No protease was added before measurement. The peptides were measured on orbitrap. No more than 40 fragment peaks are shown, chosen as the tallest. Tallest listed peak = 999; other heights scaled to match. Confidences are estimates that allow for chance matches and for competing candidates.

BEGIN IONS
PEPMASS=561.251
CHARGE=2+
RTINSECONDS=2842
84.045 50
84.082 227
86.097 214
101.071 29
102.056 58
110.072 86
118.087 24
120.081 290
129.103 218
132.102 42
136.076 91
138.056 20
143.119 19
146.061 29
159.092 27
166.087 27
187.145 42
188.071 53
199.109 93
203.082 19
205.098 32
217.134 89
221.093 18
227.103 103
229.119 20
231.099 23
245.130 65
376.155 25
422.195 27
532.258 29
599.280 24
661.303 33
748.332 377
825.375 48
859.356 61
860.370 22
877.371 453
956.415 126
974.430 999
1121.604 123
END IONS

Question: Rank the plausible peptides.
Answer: FPESERPEM, 0.99

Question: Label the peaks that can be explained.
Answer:
- immonium E-H2O, 84.045
- immonium E, 102.056
- immonium F, 120.081
- internal PE-CO, 199.109
- a2, 217.134
- internal PE, 227.103
- b2, 245.130
- y3, 376.155
- y4, 532.258
- internal PESER, 599.280
- y5, 661.303
- y6, 748.332
- y7, 877.371
- y8-H2O, 956.415
- y8, 974.430

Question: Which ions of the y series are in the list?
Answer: y3, y4, y5, y6, y7 and y8.